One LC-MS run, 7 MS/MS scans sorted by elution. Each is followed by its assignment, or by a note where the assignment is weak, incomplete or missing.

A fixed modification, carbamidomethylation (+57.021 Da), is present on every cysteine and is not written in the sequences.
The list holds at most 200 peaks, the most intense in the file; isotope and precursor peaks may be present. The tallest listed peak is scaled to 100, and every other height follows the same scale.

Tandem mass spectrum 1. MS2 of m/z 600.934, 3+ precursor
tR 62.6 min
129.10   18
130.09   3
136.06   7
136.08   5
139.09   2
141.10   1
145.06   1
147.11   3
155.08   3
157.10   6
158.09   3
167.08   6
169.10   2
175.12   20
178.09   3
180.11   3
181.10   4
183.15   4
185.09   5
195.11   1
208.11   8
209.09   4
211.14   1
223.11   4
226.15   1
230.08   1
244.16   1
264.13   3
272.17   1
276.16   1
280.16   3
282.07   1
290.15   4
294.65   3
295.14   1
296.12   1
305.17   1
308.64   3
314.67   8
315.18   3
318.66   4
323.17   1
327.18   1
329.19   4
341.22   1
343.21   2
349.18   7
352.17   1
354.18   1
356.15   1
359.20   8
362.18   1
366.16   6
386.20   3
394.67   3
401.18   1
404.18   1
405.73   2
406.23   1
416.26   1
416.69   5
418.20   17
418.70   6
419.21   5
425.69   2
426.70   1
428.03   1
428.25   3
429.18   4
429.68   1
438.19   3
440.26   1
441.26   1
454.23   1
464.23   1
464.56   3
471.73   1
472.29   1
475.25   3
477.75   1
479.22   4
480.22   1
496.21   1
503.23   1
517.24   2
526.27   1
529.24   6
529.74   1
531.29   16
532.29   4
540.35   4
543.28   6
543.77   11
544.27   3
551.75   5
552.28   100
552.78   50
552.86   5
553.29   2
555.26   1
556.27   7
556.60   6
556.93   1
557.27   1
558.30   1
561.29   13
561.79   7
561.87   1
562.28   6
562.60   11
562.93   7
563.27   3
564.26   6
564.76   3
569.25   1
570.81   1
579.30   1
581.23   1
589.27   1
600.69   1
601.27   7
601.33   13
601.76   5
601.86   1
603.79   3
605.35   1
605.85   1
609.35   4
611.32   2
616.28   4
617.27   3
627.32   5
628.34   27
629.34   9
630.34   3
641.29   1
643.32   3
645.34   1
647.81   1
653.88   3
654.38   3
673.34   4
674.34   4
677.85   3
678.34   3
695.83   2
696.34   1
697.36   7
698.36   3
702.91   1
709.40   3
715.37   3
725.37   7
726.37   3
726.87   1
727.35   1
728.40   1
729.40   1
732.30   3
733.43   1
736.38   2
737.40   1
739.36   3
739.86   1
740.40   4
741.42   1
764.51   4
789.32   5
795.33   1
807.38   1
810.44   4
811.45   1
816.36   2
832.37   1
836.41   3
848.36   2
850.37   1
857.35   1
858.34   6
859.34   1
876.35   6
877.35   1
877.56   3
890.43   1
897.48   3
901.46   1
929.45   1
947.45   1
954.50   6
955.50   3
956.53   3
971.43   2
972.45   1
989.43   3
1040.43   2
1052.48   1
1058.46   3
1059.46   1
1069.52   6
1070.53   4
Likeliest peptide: QPSPSHDGSLS[+79.9663]PLQDR
Match confidence: high, 99%
Other possibilities: n/a
Chemical formula: C71H114N23O30P; Share of listed intensity explained: 29%; Precursor neutral mass: 1799.780 Da
Identified fragments: 175.12 y1, 290.15 y2, 418.20 y3, 531.29 y4, 628.34 y5, 314.67 y5^2+, 795.33 y6, 1052.48 y9, 158.09 y1-NH3, 401.18 y3-NH3, 611.32 y5-NH3, 697.36 y6-H3PO4, 349.18 y6-H3PO4^2+, 810.44 y7-H3PO4, 405.73 y7-H3PO4^2+, 897.48 y8-H3PO4, 954.50 y9-H3PO4, 477.75 y9-H3PO4^2+, 1069.52 y10-H3PO4, 603.79 y11-H3PO4^2+, 695.83 y13-H3PO4^2+, 739.36 y14-H3PO4^2+, 208.11 b2-H2O, 209.09 b2-NH3, 295.14 b3-H2O, 296.12 b3-NH3, 479.22 b5-H2O, 616.28 b6-H2O, 308.64 b6-H2O^2+, 366.16 b7-H2O^2+, 789.32 b8-NH3, 394.67 b8-H2O^2+, 876.35 b9-NH3, 438.19 b9-H2O^2+, 989.43 b10-NH3, 454.23 int(PLQD), 581.23 int(PSHDGS), 315.18 y5^2+ isotope, 406.23 y7-H3PO4^2+ isotope, 419.21 y3 isotope, 480.22 b5-H2O isotope, 532.29 y4 isotope, 629.34 y5 isotope, 630.34 y5 2nd isotope, 696.34 y13-H3PO4^2+ isotope, 698.36 y6-H3PO4 isotope, 739.86 y14-H3PO4^2+ isotope, 811.45 y7-H3PO4 isotope, 877.35 b9-NH3 isotope, 1070.53 y10-H3PO4 isotope

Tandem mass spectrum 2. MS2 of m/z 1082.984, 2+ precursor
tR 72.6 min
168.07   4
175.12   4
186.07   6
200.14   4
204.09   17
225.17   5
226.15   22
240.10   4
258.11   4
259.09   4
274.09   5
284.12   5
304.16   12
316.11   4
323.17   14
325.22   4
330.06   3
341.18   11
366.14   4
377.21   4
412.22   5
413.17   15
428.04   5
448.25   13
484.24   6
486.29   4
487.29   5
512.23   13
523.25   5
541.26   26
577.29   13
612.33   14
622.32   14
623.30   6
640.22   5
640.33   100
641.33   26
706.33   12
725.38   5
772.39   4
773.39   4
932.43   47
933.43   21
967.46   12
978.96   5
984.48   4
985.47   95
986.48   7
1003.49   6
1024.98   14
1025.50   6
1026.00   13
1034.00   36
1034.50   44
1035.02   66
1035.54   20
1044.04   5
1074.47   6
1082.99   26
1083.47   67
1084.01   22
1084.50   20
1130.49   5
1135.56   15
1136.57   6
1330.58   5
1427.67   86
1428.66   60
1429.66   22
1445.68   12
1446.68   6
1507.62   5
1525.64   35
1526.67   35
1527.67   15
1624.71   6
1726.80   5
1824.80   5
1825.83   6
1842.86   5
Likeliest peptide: KPDAEVPTVES[+79.9663]PEEEATTR
Match confidence: fairly high, 95%
Other possibilities: n/a
Chemical formula: C87H142N23O39P; Share of listed intensity explained: 56%; Protein: AHNAK nucleoprotein 2 (AHNAK2, A0A5F7ZVU6); Precursor neutral mass: 2163.953 Da
Identified fragments: 175.12 y1, 377.21 y3, 448.25 y4, 577.29 y5, 706.33 y6, 932.43 y8, 1525.64 y13, 1624.71 y14, 1824.80 y16, 226.15 b2, 341.18 b3, 412.22 b4, 541.26 b5, 640.33 b6, 1330.58 b12, 1130.49 y10-H3PO4, 1427.67 y13-H3PO4, 1507.62 y13-H2O, 1726.80 y16-H3PO4, 323.17 b3-H2O, 523.25 b5-H2O, 622.32 b6-H2O, 623.30 b6-NH3, 1135.56 b11-H3PO4, 612.33 a6, 1034.00 precursor-H3PO4^2+, 1074.47 precursor-NH3^2+, 259.09 int(EE), 284.12 int(PDA), 316.11 int(DAE), 413.17 int(PDAE), 512.23 int(PDAEV), 641.33 b6 isotope, 933.43 y8 isotope, 1034.50 precursor-H3PO4^2+ isotope, 1136.57 b11-H3PO4 isotope, 1428.66 y13-H3PO4 isotope, 1429.66 y13-H3PO4 2nd isotope

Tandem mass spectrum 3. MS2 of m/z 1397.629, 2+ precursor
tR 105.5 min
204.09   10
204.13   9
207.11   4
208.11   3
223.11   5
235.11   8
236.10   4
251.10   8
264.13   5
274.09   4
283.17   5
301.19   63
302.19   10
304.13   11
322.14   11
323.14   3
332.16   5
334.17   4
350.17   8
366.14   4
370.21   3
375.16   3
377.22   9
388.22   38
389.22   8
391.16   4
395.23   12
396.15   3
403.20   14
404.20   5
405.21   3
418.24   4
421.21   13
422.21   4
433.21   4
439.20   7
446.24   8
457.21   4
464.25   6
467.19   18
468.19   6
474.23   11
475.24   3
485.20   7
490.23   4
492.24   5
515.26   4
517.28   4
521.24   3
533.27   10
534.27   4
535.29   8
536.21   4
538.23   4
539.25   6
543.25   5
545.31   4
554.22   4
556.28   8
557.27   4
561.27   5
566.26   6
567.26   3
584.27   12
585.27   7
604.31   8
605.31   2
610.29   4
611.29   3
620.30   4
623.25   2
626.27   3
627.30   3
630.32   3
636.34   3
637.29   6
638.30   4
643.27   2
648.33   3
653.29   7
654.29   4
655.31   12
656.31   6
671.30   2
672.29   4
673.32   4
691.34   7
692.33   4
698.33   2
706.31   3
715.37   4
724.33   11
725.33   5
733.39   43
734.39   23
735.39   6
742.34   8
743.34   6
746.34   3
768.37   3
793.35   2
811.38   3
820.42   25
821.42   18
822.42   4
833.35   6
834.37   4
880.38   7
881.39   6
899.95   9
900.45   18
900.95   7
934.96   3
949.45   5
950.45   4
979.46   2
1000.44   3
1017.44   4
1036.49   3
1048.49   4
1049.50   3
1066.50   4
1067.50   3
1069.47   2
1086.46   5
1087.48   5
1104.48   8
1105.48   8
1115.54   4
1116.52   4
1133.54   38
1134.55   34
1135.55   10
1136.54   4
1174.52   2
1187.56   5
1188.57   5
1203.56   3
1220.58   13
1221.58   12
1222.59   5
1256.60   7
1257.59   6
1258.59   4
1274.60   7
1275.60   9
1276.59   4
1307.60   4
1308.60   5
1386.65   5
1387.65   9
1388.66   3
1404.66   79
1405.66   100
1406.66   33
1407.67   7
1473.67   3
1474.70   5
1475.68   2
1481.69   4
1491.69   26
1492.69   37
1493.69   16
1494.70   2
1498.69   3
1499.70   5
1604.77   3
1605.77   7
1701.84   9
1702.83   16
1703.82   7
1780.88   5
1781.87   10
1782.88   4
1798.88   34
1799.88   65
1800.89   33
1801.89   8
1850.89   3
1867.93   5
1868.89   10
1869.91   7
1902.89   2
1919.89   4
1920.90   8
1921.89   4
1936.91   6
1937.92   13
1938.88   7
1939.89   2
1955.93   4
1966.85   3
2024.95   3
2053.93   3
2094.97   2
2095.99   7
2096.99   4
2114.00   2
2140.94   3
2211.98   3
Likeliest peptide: AYSYVASSS[+79.9663]PPLSPSSPSESPTFSPGK
Match confidence: medium, 80%
Other possibilities: AYSYVASS[+79.9663]SPPLSPSSPSESPTFSPGK - very low, 20%
Precursor neutral mass: 2793.243 Da
Identified fragments, assuming the first: 204.13 y2, 301.19 y3, 388.22 y4, 535.29 y5, 636.34 y6, 733.39 y7, 820.42 y8, 949.45 y9, 1036.49 y10, 1133.54 y11, 1220.58 y12, 1307.60 y13, 1404.66 y14, 1491.69 y15, 1604.77 y16, 1701.84 y17, 1798.88 y18, 899.95 y18^2+, 235.11 b2, 322.14 b3, 485.20 b4, 584.27 b5, 655.31 b6, 742.34 b7, 283.17 y3-H2O, 370.21 y4-H2O, 517.28 y5-H2O, 715.37 y7-H2O, 1115.54 y11-H2O, 1116.52 y11-NH3, 1203.56 y12-NH3, 1386.65 y14-H2O, 1473.67 y15-H2O, 1780.88 y18-H2O, 1781.87 y18-NH3, 304.13 b3-H2O, 467.19 b4-H2O, 566.26 b5-H2O, 637.29 b6-H2O, 724.33 b7-H2O, 207.11 a2, 457.21 a4, 223.11 int(YS-CO), 251.10 int(YS), 332.16 int(FSP), 334.17 int(YVA), 350.17 int(SYV), 395.23 int(PPLS), 421.21 int(SYVA), 433.21 int(SPTF), 302.19 y3 isotope, 323.14 b3 isotope, 389.22 y4 isotope, 422.21 int(SYVA) isotope, 468.19 b4-H2O isotope, 567.26 b5-H2O isotope, 656.31 b6 isotope, 725.33 b7-H2O isotope, 734.39 y7 isotope, 735.39 y7 2nd isotope, 743.34 b7 isotope, 821.42 y8 isotope, 822.42 y8 2nd isotope, 900.45 y18^2+ isotope, 900.95 y18^2+ 2nd isotope, 950.45 y9 isotope, 1134.55 y11 isotope, 1135.55 y11 2nd isotope, 1136.54 y11 3rd isotope, 1221.58 y12 isotope, 1222.59 y12 2nd isotope, 1308.60 y13 isotope, 1405.66 y14 isotope, 1406.66 y14 2nd isotope, 1407.67 y14 3rd isotope, 1492.69 y15 isotope, 1493.69 y15 2nd isotope, 1494.70 y15 3rd isotope, 1782.88 y18-NH3 isotope, 1799.88 y18 isotope, 1800.89 y18 2nd isotope, 1801.89 y18 3rd isotope

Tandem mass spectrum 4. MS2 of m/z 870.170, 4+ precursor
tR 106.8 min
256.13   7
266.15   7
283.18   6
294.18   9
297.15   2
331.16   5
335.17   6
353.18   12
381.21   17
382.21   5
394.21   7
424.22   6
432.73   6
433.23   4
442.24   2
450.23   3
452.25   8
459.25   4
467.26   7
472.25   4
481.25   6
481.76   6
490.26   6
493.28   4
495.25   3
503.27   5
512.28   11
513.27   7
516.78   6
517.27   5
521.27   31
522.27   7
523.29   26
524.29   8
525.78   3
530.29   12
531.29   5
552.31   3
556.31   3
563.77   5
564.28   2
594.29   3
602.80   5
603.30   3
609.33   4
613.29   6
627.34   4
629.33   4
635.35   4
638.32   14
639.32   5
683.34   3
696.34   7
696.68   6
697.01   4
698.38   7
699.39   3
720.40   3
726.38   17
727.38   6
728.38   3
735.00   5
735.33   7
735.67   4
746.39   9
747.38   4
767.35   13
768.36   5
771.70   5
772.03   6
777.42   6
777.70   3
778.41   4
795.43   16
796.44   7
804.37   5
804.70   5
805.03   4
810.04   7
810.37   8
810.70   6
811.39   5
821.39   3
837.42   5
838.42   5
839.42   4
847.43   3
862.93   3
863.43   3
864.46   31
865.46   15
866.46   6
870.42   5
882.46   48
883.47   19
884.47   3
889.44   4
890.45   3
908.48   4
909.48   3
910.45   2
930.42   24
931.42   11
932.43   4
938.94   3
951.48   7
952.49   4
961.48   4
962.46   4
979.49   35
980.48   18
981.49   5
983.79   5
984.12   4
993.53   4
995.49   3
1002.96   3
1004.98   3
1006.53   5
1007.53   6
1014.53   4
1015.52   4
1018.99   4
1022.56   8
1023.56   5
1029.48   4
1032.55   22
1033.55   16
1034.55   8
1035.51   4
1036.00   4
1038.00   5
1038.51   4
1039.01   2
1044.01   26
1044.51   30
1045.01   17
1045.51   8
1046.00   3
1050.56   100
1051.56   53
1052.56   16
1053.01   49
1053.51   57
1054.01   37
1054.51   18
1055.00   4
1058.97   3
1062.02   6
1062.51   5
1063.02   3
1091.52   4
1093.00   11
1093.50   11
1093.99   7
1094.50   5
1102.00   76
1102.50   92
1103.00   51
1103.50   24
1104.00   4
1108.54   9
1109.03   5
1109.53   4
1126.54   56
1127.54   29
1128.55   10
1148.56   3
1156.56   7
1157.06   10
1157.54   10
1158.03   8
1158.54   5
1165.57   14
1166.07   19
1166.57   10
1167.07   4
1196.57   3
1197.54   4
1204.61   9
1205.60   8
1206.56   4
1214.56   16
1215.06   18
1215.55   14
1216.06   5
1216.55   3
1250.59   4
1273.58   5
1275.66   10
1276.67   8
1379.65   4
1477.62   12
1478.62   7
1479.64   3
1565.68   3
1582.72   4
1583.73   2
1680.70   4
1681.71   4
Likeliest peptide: AKTQTPPASPAPQPTEERLPSS[+79.9663]PVYEDAASFK
Match confidence: medium, 80%
Other possibilities: AKTQTPPASPAPQPTEERLPS[+79.9663]SPVYEDAASFK - very low, 20%
Protein: Src substrate cortactin (CTTN, A0A1D5RDP4); Precursor neutral mass: 3476.651 Da
Identified fragments, assuming the first: 294.18 y2, 381.21 y3, 452.25 y4, 523.29 y5, 638.32 y6, 767.35 y7, 930.42 y8, 1029.48 y9, 1126.54 y10, 563.77 y10^2+, 1477.62 y13, 1002.96 y17^2+, 1102.00 y19^2+, 735.00 y19^3+, 1214.56 y21^2+, 810.04 y21^3+, 530.29 b5, 627.34 b6, 795.43 b8, 882.46 b9, 490.26 b10^2+, 1050.56 b11, 525.78 b11^2+, 1275.66 b13, 1108.54 y10-H2O, 1379.65 y13-H3PO4, 889.44 y16-H3PO4^2+, 1053.01 y19-H3PO4^2+, 1093.00 y19-H2O^2+, 1165.57 y21-H3PO4^2+, 283.18 b3-H2O, 512.28 b5-H2O, 609.33 b6-H2O, 777.42 b8-H2O, 778.41 b8-NH3, 864.46 b9-H2O, 432.73 b9-H2O^2+, 1032.55 b11-H2O, 516.78 b11-H2O^2+, 629.33 b13-H2O^2+, 1022.56 a11, 256.13 int(PAS), 266.15 int(PPA), 297.15 int(APQ), 331.16 int(TQT), 353.18 int(PPAS), 394.21 int(PAPQ), 424.22 int(QTPP), 459.25 int(KTQT), 521.27 int(PPASPA), 613.29 int(PTEER), 726.38 int(PTEERL), 382.21 y3 isotope, 433.23 b9-H2O^2+ isotope, 522.27 int(PPASPA) isotope, 524.29 y5 isotope, 564.28 y10^2+ isotope, 639.32 y6 isotope, 727.38 int(PTEERL) isotope, 728.38 int(PTEERL) 2nd isotope, 735.33 y19^3+ isotope, 735.67 y19^3+ 2nd isotope, 796.44 b8 isotope, 810.37 y21^3+ isotope, 865.46 b9-H2O isotope, 866.46 b9-H2O 2nd isotope, 883.47 b9 isotope, 884.47 b9 2nd isotope, 931.42 y8 isotope, 932.43 y8 2nd isotope, 1023.56 a11 isotope, 1033.55 b11-H2O isotope, 1034.55 b11-H2O 2nd isotope, 1051.56 b11 isotope, 1052.56 b11 2nd isotope, 1053.51 y19-H3PO4^2+ isotope, 1054.01 y19-H3PO4^2+ 2nd isotope, 1054.51 y19-H3PO4^2+ 3rd isotope, 1093.50 y19-H2O^2+ isotope, 1093.99 y19-H2O^2+ 2nd isotope, 1094.50 y19-H2O^2+ 3rd isotope, 1102.50 y19^2+ isotope, 1103.00 y19^2+ 2nd isotope, 1103.50 y19^2+ 3rd isotope, 1127.54 y10 isotope, 1128.55 y10 2nd isotope, 1166.07 y21-H3PO4^2+ isotope, 1166.57 y21-H3PO4^2+ 2nd isotope, 1167.07 y21-H3PO4^2+ 3rd isotope, 1215.06 y21^2+ isotope, 1215.55 y21^2+ 2nd isotope, 1216.06 y21^2+ 3rd isotope, 1276.67 b13 isotope, 1478.62 y13 isotope, 1479.64 y13 2nd isotope

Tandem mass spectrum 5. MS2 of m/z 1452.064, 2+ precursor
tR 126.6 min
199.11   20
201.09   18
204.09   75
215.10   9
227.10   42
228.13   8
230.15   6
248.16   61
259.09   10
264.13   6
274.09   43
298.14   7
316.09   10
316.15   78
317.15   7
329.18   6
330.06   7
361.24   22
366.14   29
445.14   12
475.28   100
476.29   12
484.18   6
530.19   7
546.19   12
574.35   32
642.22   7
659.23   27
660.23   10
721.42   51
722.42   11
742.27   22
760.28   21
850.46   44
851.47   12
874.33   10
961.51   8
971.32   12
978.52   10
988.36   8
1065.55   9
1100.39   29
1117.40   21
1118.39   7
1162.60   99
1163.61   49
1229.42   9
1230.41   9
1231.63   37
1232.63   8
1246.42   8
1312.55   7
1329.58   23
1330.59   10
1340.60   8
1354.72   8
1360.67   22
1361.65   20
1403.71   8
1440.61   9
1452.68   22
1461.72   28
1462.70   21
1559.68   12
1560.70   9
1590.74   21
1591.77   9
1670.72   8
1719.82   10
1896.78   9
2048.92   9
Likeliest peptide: DVMS[+79.9663]DETNNEETES[+79.9663]PSQEFVNITK
Match confidence: fairly high, 90%
Other possibilities: DVMSDET[+79.9663]NNEETES[+79.9663]PSQEFVNITK - very low, 10%
Chemical formula: C112H177N29O55P2S; Share of listed intensity explained: 57%; Precursor neutral mass: 2902.113 Da
Identified fragments, assuming the first: 248.16 y2, 361.24 y3, 475.28 y4, 574.35 y5, 721.42 y6, 850.46 y7, 978.52 y8, 1065.55 y9, 1162.60 y10, 1329.58 y11, 1559.68 y13, 215.10 b2, 230.15 y2-H2O, 1231.63 y11-H3PO4, 1360.67 y12-H3PO4, 1440.61 y12-H2O, 1461.72 y13-H3PO4, 1590.74 y14-H3PO4, 1670.72 y14-H2O, 2048.92 y18-H3PO4, 530.19 b5-H3PO4, 659.23 b6-H3PO4, 760.28 b7-H3PO4, 874.33 b8-H3PO4, 988.36 b9-H3PO4, 1117.40 b10-H3PO4, 228.13 int(NI), 259.09 int(EE), 329.18 int(NIT), 476.29 y4 isotope, 660.23 b6-H3PO4 isotope, 722.42 y6 isotope, 1163.61 y10 isotope, 1232.63 y11-H3PO4 isotope, 1330.59 y11 isotope

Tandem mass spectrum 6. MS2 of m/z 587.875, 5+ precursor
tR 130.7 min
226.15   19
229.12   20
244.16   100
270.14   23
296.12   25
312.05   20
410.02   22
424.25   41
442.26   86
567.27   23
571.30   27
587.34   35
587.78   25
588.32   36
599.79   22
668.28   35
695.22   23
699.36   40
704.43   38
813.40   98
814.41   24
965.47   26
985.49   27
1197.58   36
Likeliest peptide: SLS[+79.9663]PDDAESLSVLSVASPDTANQEPTPK
Match confidence: medium, 75%
Other possibilities: S[+79.9663]LSPDDAESLSVLSVASPDTANQEPTPK - very low, 15%
Precursor neutral mass: 2934.339 Da
Identified fragments, assuming the first: 244.16 y2, 442.26 y4, 571.30 y5, 699.36 y6, 813.40 y7, 985.49 y9, 1197.58 y11, 695.22 b6, 226.15 y2-H2O, 424.25 y4-H2O, 270.14 b3-H3PO4, 668.28 b7-H3PO4, 814.41 y7 isotope

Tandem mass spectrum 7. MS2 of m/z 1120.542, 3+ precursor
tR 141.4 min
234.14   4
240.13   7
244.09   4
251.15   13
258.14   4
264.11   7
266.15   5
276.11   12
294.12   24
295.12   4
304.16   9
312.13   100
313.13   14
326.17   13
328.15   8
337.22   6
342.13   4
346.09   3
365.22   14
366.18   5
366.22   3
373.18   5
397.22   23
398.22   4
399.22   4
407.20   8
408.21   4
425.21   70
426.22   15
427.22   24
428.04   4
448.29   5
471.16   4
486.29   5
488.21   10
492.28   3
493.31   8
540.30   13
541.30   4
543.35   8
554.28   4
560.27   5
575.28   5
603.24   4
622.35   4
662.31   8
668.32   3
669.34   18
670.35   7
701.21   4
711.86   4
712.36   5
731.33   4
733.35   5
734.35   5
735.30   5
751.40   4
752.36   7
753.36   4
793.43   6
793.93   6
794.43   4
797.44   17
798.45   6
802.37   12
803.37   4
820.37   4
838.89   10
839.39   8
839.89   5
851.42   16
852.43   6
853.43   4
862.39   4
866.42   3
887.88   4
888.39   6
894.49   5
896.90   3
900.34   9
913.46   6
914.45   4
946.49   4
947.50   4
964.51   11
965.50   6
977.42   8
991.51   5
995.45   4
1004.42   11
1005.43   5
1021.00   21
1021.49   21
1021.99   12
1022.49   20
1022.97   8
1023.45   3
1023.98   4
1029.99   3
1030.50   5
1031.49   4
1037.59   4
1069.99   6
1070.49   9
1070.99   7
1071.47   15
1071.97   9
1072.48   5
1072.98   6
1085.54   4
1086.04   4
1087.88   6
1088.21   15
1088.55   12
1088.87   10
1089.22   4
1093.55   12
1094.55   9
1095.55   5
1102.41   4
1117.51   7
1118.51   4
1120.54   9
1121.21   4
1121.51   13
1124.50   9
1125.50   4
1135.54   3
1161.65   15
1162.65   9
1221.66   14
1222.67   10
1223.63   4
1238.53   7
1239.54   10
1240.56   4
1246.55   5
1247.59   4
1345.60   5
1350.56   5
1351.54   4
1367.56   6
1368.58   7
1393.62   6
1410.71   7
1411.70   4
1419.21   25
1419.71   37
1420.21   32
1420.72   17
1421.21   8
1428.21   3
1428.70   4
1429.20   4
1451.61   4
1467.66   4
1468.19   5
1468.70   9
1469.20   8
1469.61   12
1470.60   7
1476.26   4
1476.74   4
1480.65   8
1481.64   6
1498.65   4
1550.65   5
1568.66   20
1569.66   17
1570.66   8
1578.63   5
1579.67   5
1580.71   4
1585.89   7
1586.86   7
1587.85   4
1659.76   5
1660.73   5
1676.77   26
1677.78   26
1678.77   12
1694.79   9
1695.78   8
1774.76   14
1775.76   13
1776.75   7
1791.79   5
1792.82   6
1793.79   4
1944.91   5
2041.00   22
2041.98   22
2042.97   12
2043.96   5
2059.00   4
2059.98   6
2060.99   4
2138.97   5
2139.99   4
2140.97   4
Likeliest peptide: SSHLPTEVIEKPPAVPVSFEISDAKDDS[+79.9663]ER
Match confidence: high, 99%
Other possibilities: n/a
Chemical formula: C143H228N37O54P; Share of listed intensity explained: 62%; Precursor neutral mass: 3358.604 Da
Identified fragments: 304.16 y2, 471.16 y3, 701.21 y5, 900.34 y7, 1102.41 y9, 1578.63 y13, 1774.76 y15, 887.88 y15^2+, 2138.97 y19, 1069.99 y19^2+, 1468.19 y26^2+, 312.13 b3, 425.21 b4, 752.36 b7, 851.42 b8, 964.51 b9, 1093.55 b10, 1221.66 b11, 1585.89 b15, 793.43 b15^2+, 373.18 y3-H3PO4, 488.21 y4-H3PO4, 603.24 y5-H3PO4, 731.33 y6-H3PO4, 366.18 y6-H3PO4^2+, 802.37 y7-H3PO4, 1004.42 y9-H3PO4, 1117.51 y10-H3PO4, 1246.55 y11-H3PO4, 1393.62 y12-H3PO4, 1480.65 y13-H3PO4, 1676.77 y15-H3PO4, 838.89 y15-H3PO4^2+, 2041.00 y19-H3PO4, 1021.00 y19-H3PO4^2+, 1419.21 y26-H3PO4^2+, 294.12 b3-H2O, 407.20 b4-H2O, 946.49 b9-H2O, 397.22 a4, 1087.88 precursor-H3PO4^3+, 1120.54 precursor^3+, 240.13 int(EK-H2O), 251.15 int(HL), 258.14 int(EK), 266.15 int(PPA), 328.15 int(PTE), 365.22 int(PPAV), 427.22 int(PTEV), 540.30 int(PTEVI), 560.27 int(PVSFE), 669.34 int(PTEVIE), 295.12 b3-H2O isotope, 313.13 b3 isotope, 366.22 int(PPAV) isotope, 398.22 a4 isotope, 408.21 b4-H2O isotope, 426.22 b4 isotope, 541.30 int(PTEVI) isotope, 670.35 int(PTEVIE) isotope, 753.36 b7 isotope, 793.93 b15^2+ isotope, 794.43 b15^2+ 2nd isotope, 803.37 y7-H3PO4 isotope, 839.39 y15-H3PO4^2+ isotope, 839.89 y15-H3PO4^2+ 2nd isotope, 852.43 b8 isotope, 853.43 b8 2nd isotope, 947.50 b9-H2O isotope, 1005.43 y9-H3PO4 isotope, 1021.49 y19-H3PO4^2+ isotope, 1021.99 y19-H3PO4^2+ 2nd isotope, 1022.49 y19-H3PO4^2+ 3rd isotope, 1070.49 y19^2+ isotope, 1070.99 y19^2+ 2nd isotope, 1088.21 precursor-H3PO4^3+ isotope, 1088.55 precursor-H3PO4^3+ 2nd isotope, 1094.55 b10 isotope, 1095.55 b10 2nd isotope, 1118.51 y10-H3PO4 isotope, 1222.67 b11 isotope, 1419.71 y26-H3PO4^2+ isotope, 1420.21 y26-H3PO4^2+ 2nd isotope, 1420.72 y26-H3PO4^2+ 3rd isotope, 1468.70 y26^2+ isotope, 1469.20 y26^2+ 2nd isotope, 1481.64 y13-H3PO4 isotope, 1677.78 y15-H3PO4 isotope, 1678.77 y15-H3PO4 2nd isotope, 1775.76 y15 isotope, 1776.75 y15 2nd isotope, 2139.99 y19 isotope

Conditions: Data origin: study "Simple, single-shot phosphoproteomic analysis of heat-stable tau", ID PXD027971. The study's record names Macaca mulatta and Rattus norvegicus. For digestion, trypsin was used. Spectrometer: Q Exactive.